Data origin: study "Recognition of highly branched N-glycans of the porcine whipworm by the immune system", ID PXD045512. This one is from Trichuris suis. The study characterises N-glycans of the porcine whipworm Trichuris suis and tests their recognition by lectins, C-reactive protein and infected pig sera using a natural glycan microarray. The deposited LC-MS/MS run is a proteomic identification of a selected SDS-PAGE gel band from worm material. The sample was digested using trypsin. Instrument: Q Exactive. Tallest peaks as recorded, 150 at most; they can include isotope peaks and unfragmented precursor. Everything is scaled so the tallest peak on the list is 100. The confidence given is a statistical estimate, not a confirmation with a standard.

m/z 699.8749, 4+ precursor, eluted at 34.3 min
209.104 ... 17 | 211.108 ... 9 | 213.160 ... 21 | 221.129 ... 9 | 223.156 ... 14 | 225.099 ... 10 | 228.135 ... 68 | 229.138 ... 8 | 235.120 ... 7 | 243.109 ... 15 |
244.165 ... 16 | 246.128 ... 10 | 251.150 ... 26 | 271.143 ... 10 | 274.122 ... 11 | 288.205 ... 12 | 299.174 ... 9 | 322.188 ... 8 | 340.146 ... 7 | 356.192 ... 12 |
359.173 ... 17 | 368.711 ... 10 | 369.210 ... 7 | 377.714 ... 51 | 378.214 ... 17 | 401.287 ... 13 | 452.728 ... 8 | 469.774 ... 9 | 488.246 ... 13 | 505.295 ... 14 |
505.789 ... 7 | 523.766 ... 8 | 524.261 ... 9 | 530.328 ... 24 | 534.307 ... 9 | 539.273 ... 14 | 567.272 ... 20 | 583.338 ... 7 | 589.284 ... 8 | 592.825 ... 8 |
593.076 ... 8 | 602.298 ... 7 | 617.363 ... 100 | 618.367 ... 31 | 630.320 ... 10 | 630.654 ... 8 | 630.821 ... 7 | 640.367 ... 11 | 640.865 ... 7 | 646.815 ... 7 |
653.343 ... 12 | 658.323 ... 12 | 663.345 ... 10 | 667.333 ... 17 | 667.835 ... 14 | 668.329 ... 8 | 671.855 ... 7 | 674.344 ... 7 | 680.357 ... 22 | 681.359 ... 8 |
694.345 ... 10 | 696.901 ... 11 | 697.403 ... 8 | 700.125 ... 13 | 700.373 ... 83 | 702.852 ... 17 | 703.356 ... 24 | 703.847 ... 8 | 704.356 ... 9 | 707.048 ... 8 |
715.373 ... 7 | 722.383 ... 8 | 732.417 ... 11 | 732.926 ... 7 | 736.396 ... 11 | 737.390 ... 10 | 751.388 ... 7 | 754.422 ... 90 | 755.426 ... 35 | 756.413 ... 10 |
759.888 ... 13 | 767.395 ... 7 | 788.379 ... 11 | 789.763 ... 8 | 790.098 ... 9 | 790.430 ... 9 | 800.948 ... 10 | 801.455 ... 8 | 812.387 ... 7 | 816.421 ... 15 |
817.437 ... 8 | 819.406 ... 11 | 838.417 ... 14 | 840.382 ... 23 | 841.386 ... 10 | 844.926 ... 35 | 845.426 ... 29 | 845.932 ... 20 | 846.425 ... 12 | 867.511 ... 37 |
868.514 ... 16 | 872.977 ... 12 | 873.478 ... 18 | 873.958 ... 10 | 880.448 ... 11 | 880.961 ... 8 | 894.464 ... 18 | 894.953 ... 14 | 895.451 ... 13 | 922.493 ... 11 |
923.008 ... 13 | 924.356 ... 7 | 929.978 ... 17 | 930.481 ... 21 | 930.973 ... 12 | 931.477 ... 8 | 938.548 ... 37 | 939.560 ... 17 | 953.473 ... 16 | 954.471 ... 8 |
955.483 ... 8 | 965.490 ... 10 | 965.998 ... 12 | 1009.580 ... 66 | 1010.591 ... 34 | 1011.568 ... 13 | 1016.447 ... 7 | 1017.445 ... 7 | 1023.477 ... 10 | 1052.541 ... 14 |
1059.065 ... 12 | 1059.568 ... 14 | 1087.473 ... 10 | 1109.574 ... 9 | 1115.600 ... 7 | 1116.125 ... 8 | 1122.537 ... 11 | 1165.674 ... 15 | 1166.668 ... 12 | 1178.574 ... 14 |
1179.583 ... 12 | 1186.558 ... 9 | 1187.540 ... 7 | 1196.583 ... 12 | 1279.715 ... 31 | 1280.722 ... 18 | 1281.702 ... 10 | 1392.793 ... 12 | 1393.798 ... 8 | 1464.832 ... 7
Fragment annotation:
288.205 → y2+
401.287 → y3+
530.328 → y4+
617.363 → y5+
754.422 → y6+
377.714 → y6++
867.511 → y7+
938.548 → y8+
469.774 → y8++
1009.580 → y9+
505.295 → y9++
1165.674 → y11+
583.338 → y11++
1279.715 → y12+
640.367 → y12++
1392.793 → y13+
696.901 → y13++
732.417 → y14++
800.948 → y15++
534.307 → y15+++
872.977 → y17++
922.493 → y18++
1059.065 → y20++
1115.600 → y21++
789.763 → y22+++
228.135 → b2+
359.173 → b3+
567.272 → b5+
680.357 → b6+
840.382 → b7+
953.473 → b8+
1052.541 → b9+
1109.574 → b10+
1196.583 → b11+
667.333 → b12++
702.852 → b13++
816.421 → b15++
844.926 → b16++
894.464 → b17++
929.978 → b18++
965.490 → b19++
736.396 → y6-H2O+
737.390 → y6-NH3+
368.711 → y6-H2O++
211.108 → b2-NH3+
1178.574 → b11-H2O+
658.323 → b12-H2O++
694.345 → b13-NH3++
539.273 → a5+
812.387 → a7+
209.104 → internal AH
213.160 → internal IV
223.156 → internal HL-CO
225.099 → internal SH
246.128 → internal LC[Carbamidomethyl]-CO
251.150 → internal HL
271.143 → internal NGV
274.122 → internal LC[Carbamidomethyl]
299.174 → internal AIN
322.188 → internal AHL
340.146 → internal MAH
356.192 → internal AING
229.138 → b2+ isotope
369.210 → y6-H2O++ isotope
378.214 → y6++ isotope
618.367 → y5+ isotope
640.865 → y12++ isotope
667.835 → b12++ isotope
681.359 → b6+ isotope
697.403 → y13++ isotope
703.356 → b13++ isotope
732.926 → y14++ isotope
755.426 → y6+ isotope
790.098 → y22+++ isotope
790.430 → y22+++ 2nd isotope
801.455 → y15++ isotope
841.386 → b7+ isotope
845.426 → b16++ isotope
845.932 → b16++ 2nd isotope
868.514 → y7+ isotope
873.478 → y17++ isotope
930.481 → b18++ isotope
954.471 → b8+ isotope
965.998 → b19++ isotope
1010.591 → y9+ isotope
1059.568 → y20++ isotope
1166.668 → y11+ isotope
1179.583 → b11-H2O+ isotope
1280.722 → y12+ isotope
1393.798 → y13+ isotope
Top candidate: INMAHLC[Carbamidomethyl]IVGSHAINGVAALHSEILR 99%
Mods: carbamidomethylation on C7
Formula: C121H202N38O34S2
Theoretical neutral mass: 2795.4687 Da
Cleavages seen: 23 of 25
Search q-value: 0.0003
Order taken from the database: I1-N2, L25-R26